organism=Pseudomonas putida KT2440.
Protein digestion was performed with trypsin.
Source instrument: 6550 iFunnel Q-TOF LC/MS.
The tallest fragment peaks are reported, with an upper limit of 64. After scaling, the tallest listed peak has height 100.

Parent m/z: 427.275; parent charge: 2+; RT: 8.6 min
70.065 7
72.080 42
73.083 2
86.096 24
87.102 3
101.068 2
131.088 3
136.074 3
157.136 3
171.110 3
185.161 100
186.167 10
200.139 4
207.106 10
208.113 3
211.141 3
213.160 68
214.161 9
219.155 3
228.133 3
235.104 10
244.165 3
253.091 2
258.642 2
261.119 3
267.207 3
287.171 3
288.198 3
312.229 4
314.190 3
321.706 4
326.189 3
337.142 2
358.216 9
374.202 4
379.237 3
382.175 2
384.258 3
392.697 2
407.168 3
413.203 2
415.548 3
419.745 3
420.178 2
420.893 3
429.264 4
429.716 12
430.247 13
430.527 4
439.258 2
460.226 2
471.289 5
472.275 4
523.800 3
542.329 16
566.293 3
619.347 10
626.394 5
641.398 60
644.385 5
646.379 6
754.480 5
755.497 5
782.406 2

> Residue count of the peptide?
The peptide is 8 residues long.

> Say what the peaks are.
244.17  y2
471.29  y4
542.33  y5
641.40  y6
754.48  y7
213.16  b2
312.23  b3
200.14  int. IN-CO
228.13  int. IN
70.07  imm. P
72.08  imm. V
86.10  imm. L/I
73.08  imm. V iso1

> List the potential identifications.
VLVAINPK - firm

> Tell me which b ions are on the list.
b2 and b3.

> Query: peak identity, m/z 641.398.
It is y6 at m/z 641.398: the last 6 residues (VAINPK), charge 1+.

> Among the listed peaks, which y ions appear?
y2, y4, y5, y6 and y7.

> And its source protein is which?
GDP-mannose 4,6-dehydratase (gmd, Q88LX8), residues 298 to 305.